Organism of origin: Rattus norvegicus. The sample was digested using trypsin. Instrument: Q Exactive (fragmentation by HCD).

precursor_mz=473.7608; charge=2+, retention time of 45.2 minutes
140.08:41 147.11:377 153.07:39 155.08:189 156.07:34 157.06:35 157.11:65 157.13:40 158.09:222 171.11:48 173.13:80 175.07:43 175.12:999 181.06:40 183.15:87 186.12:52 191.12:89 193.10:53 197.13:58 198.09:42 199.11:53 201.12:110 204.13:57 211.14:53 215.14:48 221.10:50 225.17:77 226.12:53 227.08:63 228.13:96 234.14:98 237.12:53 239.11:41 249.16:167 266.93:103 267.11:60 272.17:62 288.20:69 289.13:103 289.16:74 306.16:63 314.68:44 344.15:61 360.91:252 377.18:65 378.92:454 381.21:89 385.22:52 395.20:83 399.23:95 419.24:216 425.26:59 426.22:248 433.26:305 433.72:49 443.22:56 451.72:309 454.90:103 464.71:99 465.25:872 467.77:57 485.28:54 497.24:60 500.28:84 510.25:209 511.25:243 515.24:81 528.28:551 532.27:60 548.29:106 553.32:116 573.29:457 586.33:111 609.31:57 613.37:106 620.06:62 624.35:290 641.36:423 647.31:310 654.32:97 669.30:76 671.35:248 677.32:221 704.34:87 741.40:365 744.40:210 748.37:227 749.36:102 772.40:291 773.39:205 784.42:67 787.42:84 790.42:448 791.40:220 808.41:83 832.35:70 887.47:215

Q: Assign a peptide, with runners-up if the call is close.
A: RLEEIMR
Confidence: 99%

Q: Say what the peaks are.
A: 157.11 y(1)-H2O | 158.09 y(1)-NH3 | 175.12 y(1) | 289.13 y(2)-NH3 | 306.16 y(2) | 399.23 b(3) | 419.24 y(3) | 465.25 prec-NH3++ | 500.28 a(4) | 511.25 b(4)-NH3 | 528.28 b(4) | 548.29 y(4) | 613.37 a(5) | 641.36 b(5) | 677.32 y(5) | 744.40 a(6) | 772.40 b(6) | 773.39 y(6)-NH3 | 790.42 y(6)

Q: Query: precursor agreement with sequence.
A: Error in ppm: +0.5 (calculated m/z 473.7606).

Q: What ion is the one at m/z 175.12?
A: Assignment for m/z 175.12: y(1), i.e. the last residue (R), charge 1+.

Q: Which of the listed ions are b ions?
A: b3, b4, b5 and b6.

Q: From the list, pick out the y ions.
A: y1, y2, y3, y4, y5 and y6.